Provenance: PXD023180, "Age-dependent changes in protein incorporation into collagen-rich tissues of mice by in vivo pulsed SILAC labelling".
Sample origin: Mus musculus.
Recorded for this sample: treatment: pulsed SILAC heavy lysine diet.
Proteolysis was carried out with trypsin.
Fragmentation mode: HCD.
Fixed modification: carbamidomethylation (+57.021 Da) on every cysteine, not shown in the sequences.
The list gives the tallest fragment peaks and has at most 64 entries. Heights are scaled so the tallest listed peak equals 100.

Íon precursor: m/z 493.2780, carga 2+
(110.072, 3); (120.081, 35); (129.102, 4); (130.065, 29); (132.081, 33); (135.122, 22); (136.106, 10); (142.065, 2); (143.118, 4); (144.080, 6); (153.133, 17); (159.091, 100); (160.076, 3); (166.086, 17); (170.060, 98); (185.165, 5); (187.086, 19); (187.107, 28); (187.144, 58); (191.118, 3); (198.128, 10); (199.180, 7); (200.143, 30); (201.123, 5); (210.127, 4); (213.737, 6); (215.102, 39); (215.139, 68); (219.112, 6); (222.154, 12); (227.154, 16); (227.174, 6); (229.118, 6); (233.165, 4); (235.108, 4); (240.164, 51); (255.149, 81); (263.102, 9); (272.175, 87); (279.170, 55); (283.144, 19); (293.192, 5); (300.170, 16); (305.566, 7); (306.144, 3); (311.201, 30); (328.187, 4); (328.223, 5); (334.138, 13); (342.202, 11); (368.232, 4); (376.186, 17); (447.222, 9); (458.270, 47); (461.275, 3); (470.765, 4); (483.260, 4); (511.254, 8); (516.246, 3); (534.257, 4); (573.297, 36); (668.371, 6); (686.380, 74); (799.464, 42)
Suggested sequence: WLLDFASK(+6)
Probability: 0.99
Competing matches: nothing close
Modified residues: a heavy SILAC label on K8; Theoretical neutral mass: 984.5376 Da; Error: +3.9 ppm; Explained intensity: 50%; From protein: Long-chain-fatty-acid--CoA ligase 1 (Acsl1, P41216); Observed mass: 984.541 Da
Labelled peaks:
(110.072, 3) "n/a"; (120.081, 35) "Imm-F"; (129.102, 4) "n/a"; (130.065, 29) "n/a"; (132.081, 33) "n/a"; (135.122, 22) "y1-H2O"; (136.106, 10) "y1-NH3"; (142.065, 2) "n/a"; (143.118, 4) "n/a"; (144.080, 6) "n/a"; (153.133, 17) "y1"; (159.091, 100) "Imm-W"; (160.076, 3) "n/a"; (166.086, 17) "n/a"; (170.060, 98) "n/a"; (185.165, 5) "n/a"; (187.086, 19) "n/a"; (187.107, 28) "n/a"; (187.144, 58) "n/a"; (191.118, 3) "int FA-CO"; (198.128, 10) "n/a"; (199.180, 7) "int LL-CO"; (200.143, 30) "n/a"; (201.123, 5) "int LD-CO"; (210.127, 4) "n/a"; (213.737, 6) "n/a"; (215.102, 39) "n/a"; (215.139, 68) "n/a"; (219.112, 6) "int FA"; (222.154, 12) "y2-H2O"; (227.154, 16) "n/a"; (227.174, 6) "int LL"; (229.118, 6) "int LD"; (233.165, 4) "n/a"; (235.108, 4) "int DF-CO"; (240.164, 51) "y2"; (255.149, 81) "n/a"; (263.102, 9) "int DF"; (272.175, 87) "a2"; (279.170, 55) "n/a"; (283.144, 19) "n/a"; (293.192, 5) "y3-H2O"; (300.170, 16) "b2"; (305.566, 7) "n/a"; (306.144, 3) "int FAS"; (311.201, 30) "y3"; (328.187, 4) "n/a"; (328.223, 5) "n/a"; (334.138, 13) "int DFA"; (342.202, 11) "int LLD"; (368.232, 4) "n/a"; (376.186, 17) "int LDF"; (447.222, 9) "int LDFA"; (458.270, 47) "y4"; (461.275, 3) "n/a"; (470.765, 4) "n/a"; (483.260, 4) "n/a"; (511.254, 8) "n/a"; (516.246, 3) "n/a"; (534.257, 4) "n/a"; (573.297, 36) "y5"; (668.371, 6) "y6-H2O"; (686.380, 74) "y6"; (799.464, 42) "y7"